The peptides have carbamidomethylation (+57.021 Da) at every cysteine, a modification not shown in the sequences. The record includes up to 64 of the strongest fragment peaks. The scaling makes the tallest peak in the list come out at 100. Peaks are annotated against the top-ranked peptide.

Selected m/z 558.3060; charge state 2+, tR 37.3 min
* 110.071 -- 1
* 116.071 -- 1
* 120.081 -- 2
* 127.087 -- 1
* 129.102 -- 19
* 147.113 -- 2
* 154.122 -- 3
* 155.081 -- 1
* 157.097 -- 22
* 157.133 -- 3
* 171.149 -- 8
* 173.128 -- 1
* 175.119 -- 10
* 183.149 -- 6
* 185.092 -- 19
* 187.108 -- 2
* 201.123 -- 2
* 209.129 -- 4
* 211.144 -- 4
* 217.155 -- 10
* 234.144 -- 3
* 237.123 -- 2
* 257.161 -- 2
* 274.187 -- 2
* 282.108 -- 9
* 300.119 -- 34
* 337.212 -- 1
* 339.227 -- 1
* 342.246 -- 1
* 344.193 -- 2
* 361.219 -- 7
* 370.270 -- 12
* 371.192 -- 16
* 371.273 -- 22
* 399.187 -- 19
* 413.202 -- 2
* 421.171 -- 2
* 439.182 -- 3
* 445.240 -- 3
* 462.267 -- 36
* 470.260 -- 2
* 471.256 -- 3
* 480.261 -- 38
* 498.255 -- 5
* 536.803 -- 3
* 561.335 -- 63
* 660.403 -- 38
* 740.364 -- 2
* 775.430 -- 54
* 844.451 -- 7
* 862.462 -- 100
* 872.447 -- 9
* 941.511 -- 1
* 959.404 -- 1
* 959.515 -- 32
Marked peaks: a1 129.102, b1 157.097, int. VT-CO 173.128, y1 175.119, int. PS 185.092, int. SV 187.108, int. VT 201.123, y2-NH3 257.161, y2 274.187, int. PSD-H2O 282.108, int. PSD 300.119, y3-NH3 344.193, y3 361.219, int. PSDV 399.187, y4-NH3 445.240, y4 462.267, y9-H2O++ 471.256, y9++ 480.261, int. PSDVV 498.255, y5 561.335, y6 660.403, y7 775.430, y8-H2O 844.451, y8 862.462, y9 959.515
Likeliest peptide: (carb)-LPSDVVTSVR (confidence 90%)
Mods: carbamylation on the N-terminus
Calculated mass: 1114.5982 Da
Precursor mass error: -0.7 ppm
Bonds covered: 9 of 9
From protein: Ornithine aminotransferase, mitochondrial (Oat, P29758)
Species: Mus musculus

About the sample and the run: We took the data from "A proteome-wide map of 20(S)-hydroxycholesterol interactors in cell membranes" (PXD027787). Organism(s): Mus musculus. Sample details: strain: NIH3T3; material: cell lysate; extract: biotinylated 20(S)-hydroxycholesterol probe pulldown. Enzymatic digestion was performed using trypsin. Ion dissociation was performed by HCD.